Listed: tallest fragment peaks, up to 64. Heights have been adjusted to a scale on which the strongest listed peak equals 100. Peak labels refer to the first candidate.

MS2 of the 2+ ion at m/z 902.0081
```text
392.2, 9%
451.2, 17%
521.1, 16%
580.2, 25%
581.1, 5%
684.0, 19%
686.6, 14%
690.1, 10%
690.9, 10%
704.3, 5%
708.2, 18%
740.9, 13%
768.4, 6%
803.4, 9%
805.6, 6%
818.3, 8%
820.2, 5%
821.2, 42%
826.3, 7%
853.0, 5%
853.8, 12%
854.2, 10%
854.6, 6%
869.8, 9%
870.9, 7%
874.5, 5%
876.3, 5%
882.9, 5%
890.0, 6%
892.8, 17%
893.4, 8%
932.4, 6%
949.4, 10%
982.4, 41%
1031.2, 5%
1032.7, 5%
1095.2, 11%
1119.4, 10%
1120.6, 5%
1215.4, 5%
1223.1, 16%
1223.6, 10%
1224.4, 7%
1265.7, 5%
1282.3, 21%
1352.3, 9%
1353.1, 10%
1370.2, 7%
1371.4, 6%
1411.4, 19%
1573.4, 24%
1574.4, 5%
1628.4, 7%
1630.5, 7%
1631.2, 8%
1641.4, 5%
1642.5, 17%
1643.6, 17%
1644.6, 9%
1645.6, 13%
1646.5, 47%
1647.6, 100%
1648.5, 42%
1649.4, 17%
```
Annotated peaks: 821.2 (y4); 982.4 (b6); 580.2 (y2); 1282.3 (y8); 1411.4 (y9); 684.0 (b3); 708.2 (y3); 892.8 (parent-H2O^2+); 451.2 (y1); 521.1 (b2); 740.9 (b4); 1095.2 (b7); 949.4 (y5); 854.2 (b5); 1223.6 (b8); 1119.4 (y7); 690.1 (y3-H2O); 1352.3 (b9); 392.2 (b1); 826.3 (a5); 932.4 (y5-NH3); 1120.6 (y7 M+1); 581.1 (y2 M+1)
Putative peptide: [TMTpro]-SEYGLQLQEK[TMTpro]
Reliability: 99%
Modified residues: a TMTpro tag on the N-terminus and a TMTpro tag on K10; Molecular formula: C68[13C]14H133N15[15N]4O25; Matched intensity: 40%; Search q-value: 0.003; Precursor neutral mass: 1802.002 Da; Cleavage: one end was not made by the enzyme; Order not shown by the fragments: none

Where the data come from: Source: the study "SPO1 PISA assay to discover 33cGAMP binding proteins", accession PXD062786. Organism: Bacillus phage SPO1. The study asks which proteins in Bacillus phage SPO1-infected cell lysate bind the bacterial immune signal 3′3′-cGAMP, as part of discovering the anti-CBASS protein Acb4. Lysates were incubated with buffer, 3′3′-cGAMP or 3′3′-cGG, heated across a temperature gradient, and the soluble proteins were compared by TMT-multiplexed proteome integral solubility alteration (PISA) proteomics. Digestion was done with trypsin. MS instrument: Orbitrap Eclipse | fragmentation: CID. Fragment tolerance: 0.5 m/z.